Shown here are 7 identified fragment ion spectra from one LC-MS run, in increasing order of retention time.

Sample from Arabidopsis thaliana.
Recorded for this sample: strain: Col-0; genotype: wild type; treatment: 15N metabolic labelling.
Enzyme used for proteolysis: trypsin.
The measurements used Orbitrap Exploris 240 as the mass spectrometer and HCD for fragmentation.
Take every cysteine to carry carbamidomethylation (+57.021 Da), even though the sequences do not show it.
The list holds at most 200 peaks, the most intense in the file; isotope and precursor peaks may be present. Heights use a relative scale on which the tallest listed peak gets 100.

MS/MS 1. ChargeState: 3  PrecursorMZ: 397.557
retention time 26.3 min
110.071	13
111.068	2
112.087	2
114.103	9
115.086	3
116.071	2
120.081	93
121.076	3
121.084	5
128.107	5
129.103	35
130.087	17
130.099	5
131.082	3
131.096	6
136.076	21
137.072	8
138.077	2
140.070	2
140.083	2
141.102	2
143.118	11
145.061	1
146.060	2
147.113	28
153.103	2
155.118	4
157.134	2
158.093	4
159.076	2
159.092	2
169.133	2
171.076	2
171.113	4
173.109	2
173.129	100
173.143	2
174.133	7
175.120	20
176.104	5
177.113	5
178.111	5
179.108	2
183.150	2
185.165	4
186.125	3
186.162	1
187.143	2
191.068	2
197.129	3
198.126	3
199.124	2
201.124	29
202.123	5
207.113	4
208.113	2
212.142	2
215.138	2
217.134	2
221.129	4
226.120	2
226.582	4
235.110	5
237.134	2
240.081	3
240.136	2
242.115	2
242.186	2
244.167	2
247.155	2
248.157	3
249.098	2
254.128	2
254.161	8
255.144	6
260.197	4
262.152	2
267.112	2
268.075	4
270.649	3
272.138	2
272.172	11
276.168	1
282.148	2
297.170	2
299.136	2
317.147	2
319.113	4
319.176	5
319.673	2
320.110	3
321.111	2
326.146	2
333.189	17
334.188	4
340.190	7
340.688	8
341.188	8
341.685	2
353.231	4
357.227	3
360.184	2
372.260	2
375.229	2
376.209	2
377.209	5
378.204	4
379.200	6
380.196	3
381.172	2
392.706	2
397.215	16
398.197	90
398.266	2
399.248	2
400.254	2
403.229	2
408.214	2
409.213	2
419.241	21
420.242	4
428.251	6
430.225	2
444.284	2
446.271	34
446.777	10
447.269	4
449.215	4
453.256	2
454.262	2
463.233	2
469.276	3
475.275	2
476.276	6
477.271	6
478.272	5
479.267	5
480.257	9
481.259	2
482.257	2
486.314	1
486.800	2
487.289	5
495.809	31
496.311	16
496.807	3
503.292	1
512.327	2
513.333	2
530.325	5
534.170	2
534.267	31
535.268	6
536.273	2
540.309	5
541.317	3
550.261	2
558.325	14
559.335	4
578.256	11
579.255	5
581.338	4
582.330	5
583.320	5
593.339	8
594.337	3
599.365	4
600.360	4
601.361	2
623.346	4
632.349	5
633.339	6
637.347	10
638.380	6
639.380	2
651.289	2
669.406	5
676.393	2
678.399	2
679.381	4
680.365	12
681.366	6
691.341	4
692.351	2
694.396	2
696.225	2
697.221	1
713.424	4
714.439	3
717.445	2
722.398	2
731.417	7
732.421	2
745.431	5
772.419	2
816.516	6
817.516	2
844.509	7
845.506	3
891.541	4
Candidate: KLSASAVDFPR, 0.99
Intensity explained: 21%
Peak identities:
120.081: imm F
534.267: y4
419.241: y3
175.120: y1
558.325: b6
272.172: y2
254.161: y2-H2O
535.268: y4 isotope
633.339: y5
255.144: y2-NH3
121.084: imm F isotope
540.309: b6-H2O
487.289: b5
158.093: y1-NH3
420.242: y3 isotope
378.204: b8-NH3++
469.276: b5-H2O
541.317: b6-H2O isotope
400.254: b4
536.273: y4 2nd isotope
317.147: int(SASA)
242.186: b2
112.087: imm R-NH3
372.260: a4
772.419: b8

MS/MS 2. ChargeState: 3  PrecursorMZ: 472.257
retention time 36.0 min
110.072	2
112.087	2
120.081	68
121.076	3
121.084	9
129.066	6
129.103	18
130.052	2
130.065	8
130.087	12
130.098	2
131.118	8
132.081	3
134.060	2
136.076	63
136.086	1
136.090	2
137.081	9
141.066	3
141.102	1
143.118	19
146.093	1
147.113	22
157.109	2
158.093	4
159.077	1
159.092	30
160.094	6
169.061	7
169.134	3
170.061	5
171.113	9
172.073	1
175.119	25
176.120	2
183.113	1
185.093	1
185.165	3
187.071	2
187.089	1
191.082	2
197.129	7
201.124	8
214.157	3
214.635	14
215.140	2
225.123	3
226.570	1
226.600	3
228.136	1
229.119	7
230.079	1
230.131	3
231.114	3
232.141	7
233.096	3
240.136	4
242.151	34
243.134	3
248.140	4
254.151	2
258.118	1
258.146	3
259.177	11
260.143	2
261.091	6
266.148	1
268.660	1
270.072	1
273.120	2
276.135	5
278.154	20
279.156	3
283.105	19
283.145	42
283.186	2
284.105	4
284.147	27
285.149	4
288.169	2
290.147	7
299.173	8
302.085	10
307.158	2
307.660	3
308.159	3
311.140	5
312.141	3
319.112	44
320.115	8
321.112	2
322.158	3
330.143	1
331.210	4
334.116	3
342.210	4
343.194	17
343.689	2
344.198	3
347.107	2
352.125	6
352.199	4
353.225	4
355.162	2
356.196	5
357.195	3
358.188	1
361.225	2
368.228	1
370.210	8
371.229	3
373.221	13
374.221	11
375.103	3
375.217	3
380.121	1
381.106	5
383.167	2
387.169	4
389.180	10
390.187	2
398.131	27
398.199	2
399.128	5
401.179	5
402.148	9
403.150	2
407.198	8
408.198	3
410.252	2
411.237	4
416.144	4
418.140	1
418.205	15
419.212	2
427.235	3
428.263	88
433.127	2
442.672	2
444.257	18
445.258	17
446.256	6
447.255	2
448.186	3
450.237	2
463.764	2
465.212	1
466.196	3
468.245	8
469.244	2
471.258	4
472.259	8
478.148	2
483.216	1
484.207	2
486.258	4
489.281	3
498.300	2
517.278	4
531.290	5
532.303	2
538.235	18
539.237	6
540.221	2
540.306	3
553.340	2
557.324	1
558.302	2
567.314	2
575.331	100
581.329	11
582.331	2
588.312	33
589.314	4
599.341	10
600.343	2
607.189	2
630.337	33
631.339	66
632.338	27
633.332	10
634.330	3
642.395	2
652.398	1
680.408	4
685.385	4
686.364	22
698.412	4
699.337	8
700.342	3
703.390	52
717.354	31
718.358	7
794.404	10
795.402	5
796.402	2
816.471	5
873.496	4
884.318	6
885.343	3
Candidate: EKLDLVEGLQDR, 0.90
Intensity explained: 13%
Peak identities:
588.312: y5
717.354: y6
175.119: y1
418.205: y3
581.329: b5-H2O
599.341: b5
468.245: b4-H2O
699.337: y6-H2O
472.259: p+++
718.358: y6 isotope
290.147: y2
531.290: y4
401.179: y3-NH3
486.258: b4
158.093: y1-NH3
589.314: y5 isotope
240.136: b2-H2O
698.412: b6
371.229: b3
700.342: y6-H2O isotope
258.146: b2
112.087: imm R-NH3
600.343: b5 isotope
419.212: y3 isotope
582.331: b5-H2O isotope
157.109: y1-H2O
273.120: y2-NH3
266.148: y4++

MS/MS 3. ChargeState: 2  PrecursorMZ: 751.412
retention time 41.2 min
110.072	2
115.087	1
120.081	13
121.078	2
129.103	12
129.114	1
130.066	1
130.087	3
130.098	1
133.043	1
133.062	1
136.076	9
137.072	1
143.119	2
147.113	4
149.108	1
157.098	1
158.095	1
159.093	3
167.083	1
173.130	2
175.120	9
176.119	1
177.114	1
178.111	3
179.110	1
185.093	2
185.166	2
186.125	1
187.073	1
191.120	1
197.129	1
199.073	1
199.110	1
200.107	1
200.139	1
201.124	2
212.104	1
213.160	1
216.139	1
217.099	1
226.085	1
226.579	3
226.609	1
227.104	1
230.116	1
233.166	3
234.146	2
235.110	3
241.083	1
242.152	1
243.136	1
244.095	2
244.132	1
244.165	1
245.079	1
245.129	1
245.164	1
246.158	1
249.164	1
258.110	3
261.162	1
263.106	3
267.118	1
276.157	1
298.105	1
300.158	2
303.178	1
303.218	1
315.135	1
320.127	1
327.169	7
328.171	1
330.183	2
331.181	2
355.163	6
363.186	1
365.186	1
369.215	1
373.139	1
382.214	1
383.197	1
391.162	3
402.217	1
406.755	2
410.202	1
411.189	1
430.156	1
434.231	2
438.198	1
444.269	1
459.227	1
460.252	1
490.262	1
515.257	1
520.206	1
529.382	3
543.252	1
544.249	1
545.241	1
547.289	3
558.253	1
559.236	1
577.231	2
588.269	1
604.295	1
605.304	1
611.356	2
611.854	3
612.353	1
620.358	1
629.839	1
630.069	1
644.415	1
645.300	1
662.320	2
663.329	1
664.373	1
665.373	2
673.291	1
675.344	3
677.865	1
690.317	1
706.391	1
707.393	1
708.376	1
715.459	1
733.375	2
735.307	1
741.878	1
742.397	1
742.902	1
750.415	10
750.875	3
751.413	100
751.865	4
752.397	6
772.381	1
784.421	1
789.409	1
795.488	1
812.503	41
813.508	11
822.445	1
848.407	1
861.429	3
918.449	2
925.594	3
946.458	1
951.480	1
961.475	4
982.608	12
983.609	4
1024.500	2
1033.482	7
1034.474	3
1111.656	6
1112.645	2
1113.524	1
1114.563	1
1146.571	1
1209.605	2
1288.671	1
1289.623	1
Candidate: FDQEGLPADLIKR, 0.99
Intensity explained: 54%
Peak identities:
751.413: p++
812.503: y7
120.081: imm F
982.608: y9
813.508: y7 isotope
175.120: y1
1111.656: y10
983.609: y9 isotope
529.382: y4
391.162: b3
611.854: y11-NH3++
258.110: int(QE)
263.106: b2
925.594: y8
235.110: a2
300.158: int(EGL)
244.095: int(DQ)
611.356: y11-H2O++
406.755: y7++
577.231: b5
662.320: a6
620.358: y11++
373.139: int(DQE)
230.116: int(QE-CO)
690.317: b6
303.218: y2
742.902: p-NH3++
129.114: imm R
673.291: b6-NH3
677.865: y12++
430.156: int(DQEG)
612.353: y11-NH3++ isotope
795.488: y7-NH3
742.397: p-H2O++
663.329: a6 isotope
187.073: int(EG)
520.206: b4
158.095: y1-NH3
644.415: y5
715.459: y6
Likely interfering peptide: FITKEEEPEQYWQSVGER [z=3] - b2 261.162, y4 460.252, y5 547.289, y6 675.344, y7 861.429

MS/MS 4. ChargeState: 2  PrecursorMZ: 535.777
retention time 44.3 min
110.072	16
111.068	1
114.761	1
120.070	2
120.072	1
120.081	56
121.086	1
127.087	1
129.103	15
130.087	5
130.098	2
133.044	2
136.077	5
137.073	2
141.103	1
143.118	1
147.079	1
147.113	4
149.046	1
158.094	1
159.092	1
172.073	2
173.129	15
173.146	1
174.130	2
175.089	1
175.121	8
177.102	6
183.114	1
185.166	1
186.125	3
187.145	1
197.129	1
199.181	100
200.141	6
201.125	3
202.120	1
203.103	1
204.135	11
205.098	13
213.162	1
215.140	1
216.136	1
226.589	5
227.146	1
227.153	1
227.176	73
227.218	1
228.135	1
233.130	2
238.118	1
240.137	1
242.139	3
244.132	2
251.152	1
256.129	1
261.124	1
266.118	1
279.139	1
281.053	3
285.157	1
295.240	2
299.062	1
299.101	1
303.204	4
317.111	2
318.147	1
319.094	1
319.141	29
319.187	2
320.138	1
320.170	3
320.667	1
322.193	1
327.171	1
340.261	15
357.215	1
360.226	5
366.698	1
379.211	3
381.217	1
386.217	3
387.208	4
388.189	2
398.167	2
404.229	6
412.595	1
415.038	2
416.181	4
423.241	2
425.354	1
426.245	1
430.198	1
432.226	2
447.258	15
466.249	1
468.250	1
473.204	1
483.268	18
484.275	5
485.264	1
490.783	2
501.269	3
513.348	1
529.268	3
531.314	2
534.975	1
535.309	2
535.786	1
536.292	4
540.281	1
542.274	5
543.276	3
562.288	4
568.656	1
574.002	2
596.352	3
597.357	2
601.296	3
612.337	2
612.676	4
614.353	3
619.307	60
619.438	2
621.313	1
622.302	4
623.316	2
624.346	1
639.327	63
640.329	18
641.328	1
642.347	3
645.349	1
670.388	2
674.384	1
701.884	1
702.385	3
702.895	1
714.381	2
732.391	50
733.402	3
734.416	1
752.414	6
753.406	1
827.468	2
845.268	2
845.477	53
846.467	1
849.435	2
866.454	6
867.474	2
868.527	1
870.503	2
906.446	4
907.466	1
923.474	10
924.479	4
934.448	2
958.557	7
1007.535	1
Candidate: FGNLPYGFR, 0.99
Intensity explained: 28%
Peak identities:
639.327: y5
120.081: imm F
319.141: b3
640.329: y5 isotope
205.098: b2
923.474: y8
175.121: y1
752.414: y6
866.454: y7
177.102: a2
404.229: a4
542.274: y4
136.077: imm Y
622.302: y5-NH3
924.479: y8 isotope
906.446: y8-NH3
543.276: y4 isotope
320.170: y5++
379.211: y3
849.435: y7-NH3
432.226: b4
158.094: y1-NH3
121.086: imm F isotope
285.157: int(GNL)
318.147: int(PYG)
641.328: y5 2nd isotope
322.193: y2

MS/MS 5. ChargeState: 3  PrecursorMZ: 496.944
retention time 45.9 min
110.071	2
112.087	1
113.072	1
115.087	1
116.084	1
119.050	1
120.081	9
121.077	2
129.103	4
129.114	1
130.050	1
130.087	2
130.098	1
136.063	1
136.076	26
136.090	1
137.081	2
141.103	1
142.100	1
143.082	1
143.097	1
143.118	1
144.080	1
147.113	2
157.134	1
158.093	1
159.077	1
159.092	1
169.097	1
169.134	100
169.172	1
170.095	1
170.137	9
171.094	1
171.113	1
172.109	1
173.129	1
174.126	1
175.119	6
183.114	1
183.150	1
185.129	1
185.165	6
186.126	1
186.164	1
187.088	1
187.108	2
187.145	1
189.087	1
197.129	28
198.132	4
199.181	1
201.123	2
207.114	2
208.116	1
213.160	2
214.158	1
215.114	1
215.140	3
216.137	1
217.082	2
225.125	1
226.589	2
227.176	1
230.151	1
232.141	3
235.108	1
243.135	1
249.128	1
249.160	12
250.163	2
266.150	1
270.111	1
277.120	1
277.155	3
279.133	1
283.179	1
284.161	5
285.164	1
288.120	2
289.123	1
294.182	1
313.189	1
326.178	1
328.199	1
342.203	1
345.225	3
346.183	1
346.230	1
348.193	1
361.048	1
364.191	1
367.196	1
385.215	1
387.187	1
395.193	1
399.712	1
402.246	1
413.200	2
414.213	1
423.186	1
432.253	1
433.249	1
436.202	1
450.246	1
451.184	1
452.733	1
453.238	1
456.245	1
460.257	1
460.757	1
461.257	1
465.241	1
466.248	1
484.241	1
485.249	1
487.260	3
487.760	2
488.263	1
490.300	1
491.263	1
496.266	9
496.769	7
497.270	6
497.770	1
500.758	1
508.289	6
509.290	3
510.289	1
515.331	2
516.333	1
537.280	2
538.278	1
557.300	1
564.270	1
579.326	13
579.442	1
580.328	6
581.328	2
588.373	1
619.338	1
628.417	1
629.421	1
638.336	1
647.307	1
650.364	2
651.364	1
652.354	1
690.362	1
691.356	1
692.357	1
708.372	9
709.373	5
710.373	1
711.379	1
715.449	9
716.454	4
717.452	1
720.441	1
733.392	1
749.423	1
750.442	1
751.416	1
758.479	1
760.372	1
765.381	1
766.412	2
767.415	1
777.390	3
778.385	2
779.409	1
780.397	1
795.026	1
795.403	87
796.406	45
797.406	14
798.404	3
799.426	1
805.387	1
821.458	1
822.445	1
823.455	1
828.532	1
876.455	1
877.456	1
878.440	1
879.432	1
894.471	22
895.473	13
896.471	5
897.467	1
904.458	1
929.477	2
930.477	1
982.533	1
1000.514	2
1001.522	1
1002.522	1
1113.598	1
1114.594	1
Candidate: YLVLAYFENTKK, 0.90
Intensity explained: 12%
Peak identities:
136.076: imm Y
249.160: a2
120.081: imm F
129.103: y1-H2O
277.155: b2
147.113: y1
1000.514: y8
766.412: y6
137.081: imm Y isotope
929.477: y7
130.087: y1-NH3
250.163: a2 isotope
619.338: y5
1001.522: y8 isotope
930.477: y7 isotope
557.300: y9++
1113.598: y9
767.415: y6 isotope
500.758: y8++
490.300: y4
465.241: y7++
491.263: p-NH3+++
1114.594: y9 isotope
1002.522: y8 2nd isotope

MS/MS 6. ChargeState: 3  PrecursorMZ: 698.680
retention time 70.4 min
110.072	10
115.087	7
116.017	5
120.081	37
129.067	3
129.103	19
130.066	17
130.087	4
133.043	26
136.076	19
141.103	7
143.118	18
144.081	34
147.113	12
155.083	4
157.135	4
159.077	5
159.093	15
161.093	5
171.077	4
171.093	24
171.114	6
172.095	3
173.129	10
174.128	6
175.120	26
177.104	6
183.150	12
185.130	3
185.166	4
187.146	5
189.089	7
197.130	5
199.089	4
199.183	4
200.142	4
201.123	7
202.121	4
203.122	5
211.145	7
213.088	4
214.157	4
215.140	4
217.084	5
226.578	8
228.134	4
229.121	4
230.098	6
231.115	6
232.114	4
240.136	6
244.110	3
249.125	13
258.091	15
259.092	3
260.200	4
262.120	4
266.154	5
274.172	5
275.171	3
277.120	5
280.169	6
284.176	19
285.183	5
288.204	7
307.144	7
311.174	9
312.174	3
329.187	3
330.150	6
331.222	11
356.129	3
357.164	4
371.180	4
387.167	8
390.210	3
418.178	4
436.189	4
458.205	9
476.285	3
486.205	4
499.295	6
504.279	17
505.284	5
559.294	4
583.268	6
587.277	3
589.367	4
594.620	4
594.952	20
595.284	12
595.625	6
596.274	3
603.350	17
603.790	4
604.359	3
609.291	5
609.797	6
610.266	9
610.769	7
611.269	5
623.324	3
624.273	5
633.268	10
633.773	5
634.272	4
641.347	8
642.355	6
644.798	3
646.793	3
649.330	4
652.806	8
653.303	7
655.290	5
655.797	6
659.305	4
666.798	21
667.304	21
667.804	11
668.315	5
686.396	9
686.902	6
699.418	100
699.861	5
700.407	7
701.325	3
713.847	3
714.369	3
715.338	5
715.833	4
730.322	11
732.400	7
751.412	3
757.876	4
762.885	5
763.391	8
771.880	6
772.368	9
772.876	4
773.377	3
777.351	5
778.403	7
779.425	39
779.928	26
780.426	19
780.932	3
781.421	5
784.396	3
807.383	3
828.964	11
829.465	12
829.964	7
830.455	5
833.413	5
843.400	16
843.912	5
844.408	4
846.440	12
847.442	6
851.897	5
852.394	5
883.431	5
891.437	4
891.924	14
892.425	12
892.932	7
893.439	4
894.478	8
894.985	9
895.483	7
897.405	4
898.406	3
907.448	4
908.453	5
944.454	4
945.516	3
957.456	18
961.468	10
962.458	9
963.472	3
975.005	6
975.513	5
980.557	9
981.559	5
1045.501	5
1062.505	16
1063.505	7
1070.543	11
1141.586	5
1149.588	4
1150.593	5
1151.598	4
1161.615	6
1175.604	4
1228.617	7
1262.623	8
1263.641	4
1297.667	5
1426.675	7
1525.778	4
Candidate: EFAGAIGWSLTDNEVSELR, 0.99
Intensity explained: 16%
Peak identities:
120.081: imm F
175.120: y1
603.350: y5
504.279: y4
1062.505: y9
159.093: imm W
249.125: a2
846.440: y7
961.468: y8
458.205: b5-H2O
387.167: b4-H2O
1262.623: y11
732.400: y6
1063.505: y9 isotope
288.204: y2
330.150: b3-H2O
847.442: y7 isotope
505.284: y4 isotope
277.120: b2
1045.501: y9-NH3
944.454: y8-NH3
1175.604: y10
604.359: y5 isotope
714.369: y6-H2O

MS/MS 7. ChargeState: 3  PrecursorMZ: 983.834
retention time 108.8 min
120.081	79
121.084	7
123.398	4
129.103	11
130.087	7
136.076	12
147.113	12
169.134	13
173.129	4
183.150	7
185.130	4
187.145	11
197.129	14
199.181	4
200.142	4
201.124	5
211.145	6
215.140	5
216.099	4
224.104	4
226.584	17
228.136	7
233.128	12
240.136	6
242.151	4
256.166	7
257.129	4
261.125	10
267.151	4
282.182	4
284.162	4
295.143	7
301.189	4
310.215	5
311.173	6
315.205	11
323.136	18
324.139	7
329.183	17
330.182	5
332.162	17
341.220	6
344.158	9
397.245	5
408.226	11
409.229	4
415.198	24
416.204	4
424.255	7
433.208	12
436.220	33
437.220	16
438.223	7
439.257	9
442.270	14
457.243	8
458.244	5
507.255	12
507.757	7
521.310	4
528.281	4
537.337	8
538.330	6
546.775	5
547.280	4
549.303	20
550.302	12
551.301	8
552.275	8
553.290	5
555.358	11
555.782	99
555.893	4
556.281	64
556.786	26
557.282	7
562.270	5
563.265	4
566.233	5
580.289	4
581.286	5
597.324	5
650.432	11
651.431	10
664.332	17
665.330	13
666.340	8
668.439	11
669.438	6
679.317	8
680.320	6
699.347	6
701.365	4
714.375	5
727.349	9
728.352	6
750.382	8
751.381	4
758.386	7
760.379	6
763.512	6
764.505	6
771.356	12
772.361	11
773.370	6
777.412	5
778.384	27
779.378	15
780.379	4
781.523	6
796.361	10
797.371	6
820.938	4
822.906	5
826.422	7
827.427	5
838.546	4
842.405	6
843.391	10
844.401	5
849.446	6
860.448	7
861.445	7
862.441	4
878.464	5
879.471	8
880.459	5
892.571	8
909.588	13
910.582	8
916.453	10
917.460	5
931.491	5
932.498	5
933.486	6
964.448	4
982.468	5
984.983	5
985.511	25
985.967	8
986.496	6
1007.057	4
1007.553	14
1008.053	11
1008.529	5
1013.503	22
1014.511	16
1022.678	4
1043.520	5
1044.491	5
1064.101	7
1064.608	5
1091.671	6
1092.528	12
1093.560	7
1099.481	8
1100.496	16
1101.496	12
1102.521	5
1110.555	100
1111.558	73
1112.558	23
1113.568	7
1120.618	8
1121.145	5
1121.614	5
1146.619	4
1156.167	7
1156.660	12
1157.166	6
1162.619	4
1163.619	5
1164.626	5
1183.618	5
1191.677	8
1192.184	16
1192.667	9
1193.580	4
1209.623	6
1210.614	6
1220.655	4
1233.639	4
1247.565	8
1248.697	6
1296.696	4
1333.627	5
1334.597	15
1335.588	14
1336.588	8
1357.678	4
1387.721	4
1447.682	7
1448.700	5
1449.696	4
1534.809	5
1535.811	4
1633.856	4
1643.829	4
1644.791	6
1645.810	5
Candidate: [Gln->pyro-Glu]-QNPLIDITATLGSPVISFGAEAGYDTTSK, 0.90
Intensity explained: 21%
Peak identities:
120.081: imm F
436.220: b4
549.303: b5
323.136: b3
664.332: b6
437.220: b4 isotope
665.330: b6 isotope
550.302: b5 isotope
147.113: y1
136.076: imm Y
771.356: y7
772.361: y7 isotope
408.226: a4
129.103: y1-H2O
1192.667: a12
439.257: int(PLID)
666.340: b6 2nd isotope
551.301: b5 2nd isotope
860.448: b8-H2O
861.445: b8-H2O isotope
324.139: b3 isotope
438.223: b4 2nd isotope
121.084: imm F isotope
295.143: a3
130.087: y1-NH3
773.370: y7 2nd isotope
932.498: b9-H2O isotope
931.491: b9-H2O
777.412: b7
397.245: int(SPVI)
878.464: b8
310.215: int(PVI)
1220.655: b12
521.310: a5
1387.721: b14-NH3
862.441: b8-H2O 2nd isotope
284.162: int(SPV)
409.229: a4 isotope